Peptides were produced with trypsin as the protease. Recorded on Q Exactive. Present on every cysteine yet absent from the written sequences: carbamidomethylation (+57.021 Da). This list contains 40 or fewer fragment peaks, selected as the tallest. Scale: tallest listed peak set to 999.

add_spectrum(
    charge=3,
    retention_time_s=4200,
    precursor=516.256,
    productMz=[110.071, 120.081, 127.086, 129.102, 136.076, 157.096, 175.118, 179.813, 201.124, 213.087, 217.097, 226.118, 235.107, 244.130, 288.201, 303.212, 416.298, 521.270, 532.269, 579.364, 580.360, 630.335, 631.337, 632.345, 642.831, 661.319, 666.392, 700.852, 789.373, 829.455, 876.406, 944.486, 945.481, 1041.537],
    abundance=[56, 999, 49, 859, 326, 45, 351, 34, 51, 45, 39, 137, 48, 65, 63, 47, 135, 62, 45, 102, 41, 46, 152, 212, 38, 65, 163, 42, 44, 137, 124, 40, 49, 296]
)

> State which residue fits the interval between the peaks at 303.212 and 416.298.
The interval measures 113.086 and matches leucine or isoleucine (L/I), residue mass 113.084.

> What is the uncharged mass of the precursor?
Result 1545.746 Da; calc: (m/z − 1.00728) × 3.

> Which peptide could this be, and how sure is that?
FDDKPDYSYLKR, probability 99%

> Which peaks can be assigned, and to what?
120.081 immonium F; 136.076 immonium Y; 175.118 y1+; 213.087 internal PD; 235.107 a2+; 244.130 internal DK; 303.212 y2+; 416.298 y3+; 521.270 y8++; 579.364 y4+; 642.831 y10++; 666.392 y5+; 829.455 y6+; 944.486 y7+; 1041.537 y8+

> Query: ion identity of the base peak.
The peak at m/z 120.081 is assigned to immonium F, which represents the immonium ion of phenylalanine.

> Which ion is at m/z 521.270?
m/z 521.270: y8++, the last 8 residues (PDYSYLKR), charge 2+.

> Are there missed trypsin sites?
Yes, 1; the enzyme did not cut after K11.